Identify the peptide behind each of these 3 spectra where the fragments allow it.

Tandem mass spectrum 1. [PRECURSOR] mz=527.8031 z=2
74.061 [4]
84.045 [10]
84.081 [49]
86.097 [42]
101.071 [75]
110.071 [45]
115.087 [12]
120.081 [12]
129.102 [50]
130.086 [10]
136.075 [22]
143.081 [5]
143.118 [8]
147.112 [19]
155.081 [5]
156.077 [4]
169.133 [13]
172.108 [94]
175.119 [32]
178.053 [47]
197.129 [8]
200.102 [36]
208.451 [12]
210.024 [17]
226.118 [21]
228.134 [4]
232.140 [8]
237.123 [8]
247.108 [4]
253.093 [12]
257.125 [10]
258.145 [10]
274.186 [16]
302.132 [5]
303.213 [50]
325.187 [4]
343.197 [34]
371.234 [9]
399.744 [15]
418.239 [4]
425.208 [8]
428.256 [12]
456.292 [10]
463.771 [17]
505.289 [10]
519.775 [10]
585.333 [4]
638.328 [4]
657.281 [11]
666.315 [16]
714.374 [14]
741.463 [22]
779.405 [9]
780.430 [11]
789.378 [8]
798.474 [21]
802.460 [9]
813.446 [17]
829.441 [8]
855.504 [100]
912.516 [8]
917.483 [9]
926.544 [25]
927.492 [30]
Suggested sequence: (cam)-AAGGPLLDKR - 0.80; else anything else - 0.20
Peak identities:
74.061 [4] <unknown>
84.045 [10] <unknown>
84.081 [49] <immonium K-NH3>
86.097 [42] <immonium L/I>
101.071 [75] <a1>
110.071 [45] <unknown>
115.087 [12] <unknown>
120.081 [12] <unknown>
129.102 [50] <unknown>
130.086 [10] <unknown>
136.075 [22] <unknown>
143.081 [5] <unknown>
143.118 [8] <unknown>
147.112 [19] <unknown>
155.081 [5] <int. GP>
156.077 [4] <unknown>
169.133 [13] <unknown>
172.108 [94] <a2>
175.119 [32] <y1>
178.053 [47] <unknown>
197.129 [8] <unknown>
200.102 [36] <b2>
208.451 [12] <unknown>
210.024 [17] <unknown>
226.118 [21] <unknown>
228.134 [4] <unknown>
232.140 [8] <unknown>
237.123 [8] <unknown>
247.108 [4] <unknown>
253.093 [12] <unknown>
257.125 [10] <b3>
258.145 [10] <unknown>
274.186 [16] <unknown>
302.132 [5] <unknown>
303.213 [50] <y2>
325.187 [4] <int. GGPL>
343.197 [34] <unknown>
371.234 [9] <y6^2>
399.744 [15] <y7^2>
418.239 [4] <y3>
425.208 [8] <unknown>
428.256 [12] <y8^2>
456.292 [10] <unknown>
463.771 [17] <y9^2>
505.289 [10] <unknown>
519.775 [10] <unknown>
585.333 [4] <unknown>
638.328 [4] <unknown>
657.281 [11] <unknown>
666.315 [16] <unknown>
714.374 [14] <unknown>
741.463 [22] <y6>
779.405 [9] <unknown>
780.430 [11] <unknown>
789.378 [8] <unknown>
798.474 [21] <y7>
802.460 [9] <unknown>
813.446 [17] <unknown>
829.441 [8] <unknown>
855.504 [100] <y8>
912.516 [8] <unknown>
917.483 [9] <unknown>
926.544 [25] <y9>
927.492 [30] <unknown>

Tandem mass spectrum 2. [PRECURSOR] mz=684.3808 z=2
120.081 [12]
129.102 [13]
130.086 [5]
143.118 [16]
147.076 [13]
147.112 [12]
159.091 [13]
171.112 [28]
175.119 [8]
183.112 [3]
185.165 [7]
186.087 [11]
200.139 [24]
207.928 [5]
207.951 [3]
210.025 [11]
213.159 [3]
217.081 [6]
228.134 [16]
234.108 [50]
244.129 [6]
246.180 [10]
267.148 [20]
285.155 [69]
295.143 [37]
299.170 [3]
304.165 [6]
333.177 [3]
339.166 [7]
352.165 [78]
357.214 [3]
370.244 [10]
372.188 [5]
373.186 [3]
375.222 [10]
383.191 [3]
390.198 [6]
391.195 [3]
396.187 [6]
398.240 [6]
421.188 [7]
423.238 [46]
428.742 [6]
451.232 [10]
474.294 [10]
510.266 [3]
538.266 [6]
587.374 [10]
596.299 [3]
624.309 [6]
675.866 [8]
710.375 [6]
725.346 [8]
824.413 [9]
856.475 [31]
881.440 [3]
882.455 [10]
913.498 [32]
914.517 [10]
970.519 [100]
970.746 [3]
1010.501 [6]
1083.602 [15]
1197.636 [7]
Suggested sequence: VANLGGPGDIVEVK - 0.99
Peak identities:
120.081 [12] <unknown>
129.102 [13] <y1-H2O>
130.086 [5] <y1-NH3>
143.118 [16] <a2>
147.076 [13] <unknown>
147.112 [12] <y1>
159.091 [13] <unknown>
171.112 [28] <b2>
175.119 [8] <unknown>
183.112 [3] <unknown>
185.165 [7] <int. IV-CO>
186.087 [11] <int. AN>
200.139 [24] <int. NL-CO>
207.928 [5] <unknown>
207.951 [3] <unknown>
210.025 [11] <unknown>
213.159 [3] <int. IV>
217.081 [6] <unknown>
228.134 [16] <int. NL>
234.108 [50] <unknown>
244.129 [6] <unknown>
246.180 [10] <y2>
267.148 [20] <unknown>
285.155 [69] <b3>
295.143 [37] <unknown>
299.170 [3] <int. ANL>
304.165 [6] <unknown>
333.177 [3] <unknown>
339.166 [7] <unknown>
352.165 [78] <unknown>
357.214 [3] <y3-H2O>
370.244 [10] <a4>
372.188 [5] <unknown>
373.186 [3] <unknown>
375.222 [10] <y3>
383.191 [3] <int. PGDI>
390.198 [6] <unknown>
391.195 [3] <unknown>
396.187 [6] <unknown>
398.240 [6] <b4>
421.188 [7] <unknown>
423.238 [46] <unknown>
428.742 [6] <y8^2>
451.232 [10] <unknown>
474.294 [10] <y4>
510.266 [3] <unknown>
538.266 [6] <unknown>
587.374 [10] <y5>
596.299 [3] <unknown>
624.309 [6] <unknown>
675.866 [8] <precursor-NH3^2>
710.375 [6] <unknown>
725.346 [8] <unknown>
824.413 [9] <unknown>
856.475 [31] <y8>
881.440 [3] <unknown>
882.455 [10] <unknown>
913.498 [32] <y9>
914.517 [10] <unknown>
970.519 [100] <y10>
970.746 [3] <unknown>
1010.501 [6] <unknown>
1083.602 [15] <y11>
1197.636 [7] <y12>

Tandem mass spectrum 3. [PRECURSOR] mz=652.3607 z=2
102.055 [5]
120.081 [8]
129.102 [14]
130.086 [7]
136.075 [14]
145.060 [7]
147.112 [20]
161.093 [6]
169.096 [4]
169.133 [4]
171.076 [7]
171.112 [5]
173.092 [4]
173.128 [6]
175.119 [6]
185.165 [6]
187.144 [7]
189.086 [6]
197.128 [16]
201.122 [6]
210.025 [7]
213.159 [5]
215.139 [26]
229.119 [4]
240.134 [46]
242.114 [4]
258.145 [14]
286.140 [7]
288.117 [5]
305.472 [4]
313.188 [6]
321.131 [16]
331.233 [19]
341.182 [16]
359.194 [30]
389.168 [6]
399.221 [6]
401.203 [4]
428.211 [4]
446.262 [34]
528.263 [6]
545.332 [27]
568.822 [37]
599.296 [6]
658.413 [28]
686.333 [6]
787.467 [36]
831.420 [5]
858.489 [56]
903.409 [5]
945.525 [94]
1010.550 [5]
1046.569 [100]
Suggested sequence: GSITSAEIVDAIK - 0.99
Peak identities:
102.055 [5] <immonium E>
120.081 [8] <unknown>
129.102 [14] <y1-H2O>
130.086 [7] <y1-NH3>
136.075 [14] <unknown>
145.060 [7] <b2>
147.112 [20] <y1>
161.093 [6] <int. TS-CO>
169.096 [4] <unknown>
169.133 [4] <unknown>
171.076 [7] <int. TS-H2O>
171.112 [5] <unknown>
173.092 [4] <unknown>
173.128 [6] <int. SI-CO>
175.119 [6] <unknown>
185.165 [6] <int. IV-CO>
187.144 [7] <int. IT-CO>
189.086 [6] <int. TS>
197.128 [16] <int. IT-H2O>
201.122 [6] <int. SI>
210.025 [7] <unknown>
213.159 [5] <int. IV>
215.139 [26] <int. IT>
229.119 [4] <unknown>
240.134 [46] <b3-H2O>
242.114 [4] <unknown>
258.145 [14] <b3>
286.140 [7] <int. VDA>
288.117 [5] <int. SAE>
305.472 [4] <unknown>
313.188 [6] <unknown>
321.131 [16] <unknown>
331.233 [19] <y3>
341.182 [16] <b4-H2O>
359.194 [30] <b4>
389.168 [6] <int. TSAE>
399.221 [6] <int. IVDA>
401.203 [4] <int. SAEI>
428.211 [4] <b5-H2O>
446.262 [34] <y4>
528.263 [6] <unknown>
545.332 [27] <y5>
568.822 [37] <unknown>
599.296 [6] <unknown>
658.413 [28] <y6>
686.333 [6] <unknown>
787.467 [36] <y7>
831.420 [5] <unknown>
858.489 [56] <y8>
903.409 [5] <unknown>
945.525 [94] <y9>
1010.550 [5] <unknown>
1046.569 [100] <y10>

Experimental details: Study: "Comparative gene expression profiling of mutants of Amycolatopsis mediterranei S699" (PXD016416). Sample origin: Amycolatopsis mediterranei S699. Recorded for this sample: material: cells. The digesting enzyme was trypsin. Instrument of acquisition: Q Exactive.